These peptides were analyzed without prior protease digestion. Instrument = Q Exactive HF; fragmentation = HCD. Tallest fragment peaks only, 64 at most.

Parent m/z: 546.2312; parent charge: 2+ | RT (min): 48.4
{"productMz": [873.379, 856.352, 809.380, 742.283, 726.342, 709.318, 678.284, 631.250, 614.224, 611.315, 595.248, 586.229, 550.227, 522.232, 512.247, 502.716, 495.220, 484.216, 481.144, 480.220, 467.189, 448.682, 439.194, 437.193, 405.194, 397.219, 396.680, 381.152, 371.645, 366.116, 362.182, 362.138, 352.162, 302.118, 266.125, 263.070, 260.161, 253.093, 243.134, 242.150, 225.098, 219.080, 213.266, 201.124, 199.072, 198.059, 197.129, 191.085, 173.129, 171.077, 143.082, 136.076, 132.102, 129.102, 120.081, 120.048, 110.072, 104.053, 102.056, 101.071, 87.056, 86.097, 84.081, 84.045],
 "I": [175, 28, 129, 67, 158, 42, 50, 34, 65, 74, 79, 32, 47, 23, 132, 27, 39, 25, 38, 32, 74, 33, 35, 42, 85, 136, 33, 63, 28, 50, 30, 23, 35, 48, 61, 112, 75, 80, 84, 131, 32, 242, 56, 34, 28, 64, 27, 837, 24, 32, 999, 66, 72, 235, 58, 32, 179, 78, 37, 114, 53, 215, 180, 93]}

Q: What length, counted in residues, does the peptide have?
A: 9 residues in total.

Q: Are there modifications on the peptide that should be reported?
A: Yes, modified as follows: oxidation on M3.

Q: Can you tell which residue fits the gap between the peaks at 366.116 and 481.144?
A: Difference 115.028, in line with aspartate (D) (residue mass 115.027).

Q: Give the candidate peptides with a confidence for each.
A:
1. SMM[+15.9949]DVDHQI 99%

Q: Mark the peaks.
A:
- a2, 191.09
- b2, 219.08
- L/I immonium, 86.10
- H immonium, 110.07
- y7, 873.38
- y6, 726.34
- y3, 397.22
- y4, 512.25
- y2-H2O, 242.15
- y7-CH4SO, 809.38
- Q immonium, 101.07
- internal-M[+15.9949]D, 263.07
- Q-NH3 immonium, 84.05
- y7-CH4SO^2, 405.19
- y2-NH3, 243.13
- internal-DH, 253.09
- M immonium, 104.05
- y2, 260.16
- y5, 611.32
- internal-DVDH, 467.19
- y1, 132.10
- internal-DHQ, 381.15
- internal-HQ, 266.13
- b3, 366.12
- b3-CH4SO, 302.12
- y7^2, 437.19
- y6-NH3, 709.32
- y4-NH3, 495.22
- b4, 481.14
- internal-VDH, 352.16
- internal-DH-CO, 225.10
- internal-VDHQ, 480.22
- y7-NH3, 856.35
- y8^2, 502.72
- internal-M[+15.9949]DV, 362.14

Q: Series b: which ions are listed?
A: b2, b3 and b4.

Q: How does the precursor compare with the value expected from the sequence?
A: Calculated m/z 546.2284 implies an error of +5.0 ppm.

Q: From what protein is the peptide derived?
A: T-complex protein 1 subunit epsilon (CCT5, P48643), residues 79 to 87.

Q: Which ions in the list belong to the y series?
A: y1, y2, y3, y4, y5, y6, y7 and y8.